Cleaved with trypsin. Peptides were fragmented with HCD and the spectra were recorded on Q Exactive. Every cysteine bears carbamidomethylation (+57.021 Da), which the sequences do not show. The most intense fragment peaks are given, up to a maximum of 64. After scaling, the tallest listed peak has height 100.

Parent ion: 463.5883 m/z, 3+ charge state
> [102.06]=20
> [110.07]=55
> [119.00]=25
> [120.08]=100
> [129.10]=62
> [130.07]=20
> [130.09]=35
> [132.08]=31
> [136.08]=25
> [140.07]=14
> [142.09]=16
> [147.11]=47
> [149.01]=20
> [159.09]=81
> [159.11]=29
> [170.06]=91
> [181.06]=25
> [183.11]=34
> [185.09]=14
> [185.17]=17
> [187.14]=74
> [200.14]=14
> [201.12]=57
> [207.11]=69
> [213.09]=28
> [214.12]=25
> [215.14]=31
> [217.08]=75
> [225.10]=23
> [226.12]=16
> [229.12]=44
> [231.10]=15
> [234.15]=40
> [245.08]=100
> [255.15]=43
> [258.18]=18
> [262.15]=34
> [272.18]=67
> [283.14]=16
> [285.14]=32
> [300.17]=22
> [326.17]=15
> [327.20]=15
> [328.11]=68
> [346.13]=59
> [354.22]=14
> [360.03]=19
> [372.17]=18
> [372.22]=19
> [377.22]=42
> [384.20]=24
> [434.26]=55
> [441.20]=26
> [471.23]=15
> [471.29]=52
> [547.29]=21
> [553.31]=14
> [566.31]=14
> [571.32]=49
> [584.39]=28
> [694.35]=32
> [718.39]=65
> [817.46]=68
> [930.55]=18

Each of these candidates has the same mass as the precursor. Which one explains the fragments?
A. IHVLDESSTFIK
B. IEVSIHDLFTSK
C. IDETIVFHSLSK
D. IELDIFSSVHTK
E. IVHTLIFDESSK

Best fit: C

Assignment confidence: 99%
Interpreted peaks:
147.11 y1 +K
234.15 y2 +S
434.26 y4 +SL
571.32 y5 +H
718.39 y6 +F
817.46 y7 +V
930.55 y8 +I
229.12 b2 +ID
129.10 y1-H2O
130.09 y1-NH3
553.31 y5-H2O
441.20 b4-H2O
201.12 a2
328.11 int DET-H2O
346.13 int DET
372.17 int FHS
384.20 int VFH
471.23 int VFHS
102.06 imm E
110.07 imm H
120.08 imm F